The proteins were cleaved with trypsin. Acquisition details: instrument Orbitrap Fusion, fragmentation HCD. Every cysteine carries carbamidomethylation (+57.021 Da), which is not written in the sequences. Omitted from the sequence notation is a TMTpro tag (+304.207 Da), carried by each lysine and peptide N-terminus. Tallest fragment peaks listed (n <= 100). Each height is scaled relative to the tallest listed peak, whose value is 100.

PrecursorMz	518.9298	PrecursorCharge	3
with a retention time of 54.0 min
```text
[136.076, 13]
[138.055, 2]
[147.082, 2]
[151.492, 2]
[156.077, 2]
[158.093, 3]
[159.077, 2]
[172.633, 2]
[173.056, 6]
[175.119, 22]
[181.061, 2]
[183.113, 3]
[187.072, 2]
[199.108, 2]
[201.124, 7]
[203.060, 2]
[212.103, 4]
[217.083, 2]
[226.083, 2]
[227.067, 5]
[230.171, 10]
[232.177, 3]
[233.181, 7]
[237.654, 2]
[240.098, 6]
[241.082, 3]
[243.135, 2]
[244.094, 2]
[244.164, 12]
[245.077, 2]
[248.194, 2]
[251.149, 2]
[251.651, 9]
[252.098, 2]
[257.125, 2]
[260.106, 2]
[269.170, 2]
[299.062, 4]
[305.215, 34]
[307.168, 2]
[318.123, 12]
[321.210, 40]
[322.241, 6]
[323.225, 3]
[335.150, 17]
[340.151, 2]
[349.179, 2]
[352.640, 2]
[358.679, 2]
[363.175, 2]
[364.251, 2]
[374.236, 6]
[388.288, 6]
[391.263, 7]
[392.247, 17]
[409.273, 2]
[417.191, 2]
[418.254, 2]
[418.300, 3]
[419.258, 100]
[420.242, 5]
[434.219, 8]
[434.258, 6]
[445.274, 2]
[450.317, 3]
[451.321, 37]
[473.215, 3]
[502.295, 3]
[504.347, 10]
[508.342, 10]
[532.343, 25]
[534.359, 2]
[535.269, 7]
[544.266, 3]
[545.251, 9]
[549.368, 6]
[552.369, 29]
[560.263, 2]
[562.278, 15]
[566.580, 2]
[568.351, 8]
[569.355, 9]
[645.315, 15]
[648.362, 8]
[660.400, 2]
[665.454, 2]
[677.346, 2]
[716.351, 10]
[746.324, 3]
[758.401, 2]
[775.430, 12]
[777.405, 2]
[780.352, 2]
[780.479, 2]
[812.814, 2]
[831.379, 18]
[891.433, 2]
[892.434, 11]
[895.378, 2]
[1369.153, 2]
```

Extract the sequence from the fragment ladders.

Taking the precursor at m/z 518.9298 with its charge of 3+, we get a neutral mass of 1553.768 Da.

From the C-terminus, the y series, with water plus one proton (19.018) as its origin:
y1 175.119: +156.101 = R
y2 335.150: +160.031 = C(+57.02)
y3 434.219: +99.069 = V
y4 562.278: +128.059 = Q
y6 780.352: +218.074 = a gap consistent with A + M(+15.99), or M + S
y7 895.378: +115.026 = D
Taking the last y ion from MH+ leaves 659.40 = a stretch of undetermined residues

b series (read from the N-terminus; start 1.007, a proton):
b1 419.258: +418.251 = N with the terminal +304.21
b2 532.343: +113.085 = L/I
b3 660.400: +128.057 = Q
b4 775.430: +115.030 = D

Together the steps give NLQD{218.074}QVCR, with each open stretch written as its mass. Mass does not tell L from I, so L stands for either.

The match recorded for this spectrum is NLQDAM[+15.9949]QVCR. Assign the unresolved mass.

218.074 Da is AM[+15.9949], whose residues add up to 218.073.
Total: 1553.761 Da calculated, 1553.768 Da from the precursor.

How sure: 99%
Labelled peaks:
y1 175.119
y2 335.150
y3 434.219
y4 562.278
y6 780.352
y7 895.378
b1 419.258
b2 532.343
b3 660.400
b4 775.430
y1-NH3 158.093
y2-NH3 318.123
y3-NH3 417.191
y4-H2O 544.266
y4-NH3 545.251
y5-CH4SO 645.315
y6-CH4SO 716.351
y7-CH4SO 831.379
b4-NH3 758.401
a1 391.263
a2 504.347
whole tag 305.215